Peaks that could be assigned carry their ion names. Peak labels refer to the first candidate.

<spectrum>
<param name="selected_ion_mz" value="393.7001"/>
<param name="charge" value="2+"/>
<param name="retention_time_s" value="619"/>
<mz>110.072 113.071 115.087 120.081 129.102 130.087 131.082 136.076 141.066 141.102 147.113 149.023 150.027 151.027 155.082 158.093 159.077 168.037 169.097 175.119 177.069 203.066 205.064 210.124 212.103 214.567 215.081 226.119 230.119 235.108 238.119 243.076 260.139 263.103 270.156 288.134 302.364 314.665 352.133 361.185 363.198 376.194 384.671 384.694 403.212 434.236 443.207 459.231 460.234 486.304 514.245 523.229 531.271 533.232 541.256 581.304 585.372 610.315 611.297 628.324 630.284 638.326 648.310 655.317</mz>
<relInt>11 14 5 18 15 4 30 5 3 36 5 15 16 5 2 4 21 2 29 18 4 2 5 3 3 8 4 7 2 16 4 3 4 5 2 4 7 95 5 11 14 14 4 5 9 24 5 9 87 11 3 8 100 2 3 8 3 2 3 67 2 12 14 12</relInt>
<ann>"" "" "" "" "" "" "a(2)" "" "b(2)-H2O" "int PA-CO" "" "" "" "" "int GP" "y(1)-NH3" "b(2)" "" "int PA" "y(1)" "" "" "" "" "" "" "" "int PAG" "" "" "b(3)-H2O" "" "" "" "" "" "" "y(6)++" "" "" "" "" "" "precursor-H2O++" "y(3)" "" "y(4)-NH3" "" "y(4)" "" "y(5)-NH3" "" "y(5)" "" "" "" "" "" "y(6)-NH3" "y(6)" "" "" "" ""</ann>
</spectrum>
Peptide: GTPAGPMR (confidence 0.99)
Formula: C32H55N11O10S
Theoretical neutral mass: 785.3854 Da
Precursor error: +0.3 ppm
Matched intensity: 60%
Backbone bonds with an ion: 5 of 7
Neutral mass: 785.386 Da
Residues the ladder does not order: G1-T2, P6-M7

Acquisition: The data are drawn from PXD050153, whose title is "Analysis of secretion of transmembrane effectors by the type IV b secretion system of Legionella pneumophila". Species sampled: Legionella pneumophila. Enzymatic digestion was performed using trypsin. Peptides were fragmented with HCD and the spectra were recorded on Q Exactive.